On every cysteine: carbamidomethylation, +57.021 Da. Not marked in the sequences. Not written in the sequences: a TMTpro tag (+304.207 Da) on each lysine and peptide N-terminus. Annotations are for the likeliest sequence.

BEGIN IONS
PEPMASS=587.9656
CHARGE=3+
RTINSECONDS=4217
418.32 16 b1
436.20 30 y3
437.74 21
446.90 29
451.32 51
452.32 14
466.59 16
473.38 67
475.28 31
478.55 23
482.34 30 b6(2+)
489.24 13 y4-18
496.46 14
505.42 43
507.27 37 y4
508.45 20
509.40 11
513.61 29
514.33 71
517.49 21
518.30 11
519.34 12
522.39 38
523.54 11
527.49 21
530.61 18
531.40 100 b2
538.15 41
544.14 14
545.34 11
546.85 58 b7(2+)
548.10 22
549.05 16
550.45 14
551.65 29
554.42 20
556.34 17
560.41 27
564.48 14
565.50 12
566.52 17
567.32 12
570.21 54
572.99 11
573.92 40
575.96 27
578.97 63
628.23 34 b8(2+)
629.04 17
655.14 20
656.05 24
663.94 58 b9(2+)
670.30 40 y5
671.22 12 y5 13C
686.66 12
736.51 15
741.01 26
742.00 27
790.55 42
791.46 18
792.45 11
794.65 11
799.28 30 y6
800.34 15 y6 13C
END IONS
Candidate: LIEMTAEYACTR 99%
Modified residues: only the fixed ones | Formula: C69[13C]7H125N17[15N]2O24S2 | Calculated mass: 1760.8762 Da | Precursor mass error: -0.7 ppm | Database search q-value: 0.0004 | From protein: Complex I assembly factor ACAD9, mitochondrial (ACAD9, Q9H845) | Precursor neutral mass: 1760.875 Da

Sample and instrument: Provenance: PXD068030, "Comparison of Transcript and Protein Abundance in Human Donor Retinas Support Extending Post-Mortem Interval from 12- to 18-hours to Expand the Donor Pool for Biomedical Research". The origin of the sample is Homo sapiens. Sample details: material: retina (macular punch inferior to fovea); mixed in multiplex: post-mortem interval 12 h and 18 h, 7 donors; fraction: high pH fraction 26% acetonitrile. Proteins were subjected to digestion with trypsin. The measurements used Orbitrap Eclipse as the mass spectrometer and CID for fragmentation. Fragment tolerance: 0.5 m/z.